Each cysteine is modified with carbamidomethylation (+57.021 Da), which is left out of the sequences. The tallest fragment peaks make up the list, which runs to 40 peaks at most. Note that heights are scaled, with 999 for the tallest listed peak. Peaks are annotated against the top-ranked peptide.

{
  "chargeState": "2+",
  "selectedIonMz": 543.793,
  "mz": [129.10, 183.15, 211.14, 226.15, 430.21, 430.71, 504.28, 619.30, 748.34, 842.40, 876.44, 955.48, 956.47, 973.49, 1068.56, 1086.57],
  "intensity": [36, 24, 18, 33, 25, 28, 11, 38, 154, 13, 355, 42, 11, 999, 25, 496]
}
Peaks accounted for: 504.28 y4, 619.30 y5, 748.34 y6, 876.44 y7, 973.49 y8, 211.14 b2, 955.48 b8, 430.21 y7-NH3(2+), 956.47 y8-NH3, 183.15 a2, 1086.57 p, 226.15 int(PK)
Matches:
1. LPKEDRESL - firm, 99%
Formula: C46H79N13O17 | Calculated monoisotopic mass: 1085.5717 Da | Bonds covered: 6 of 8 | Order not shown by the fragments: R6-S8

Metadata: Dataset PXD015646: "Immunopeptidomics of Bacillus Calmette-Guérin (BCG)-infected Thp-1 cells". Sample details: organism: Homo sapiens infected with Mycobacterium bovis BCG; strain: THP-1; material: macrophage-like cells (PMA-differentiated); treatment: infection with BCG-GFP; extract: HLA class I-bound peptides (W6/32 immunoprecipitation); fraction: pooled odd HPLC fractions. Note that the peptides were measured with no protease digestion. Mass spectrometer used: Orbitrap Fusion Lumos.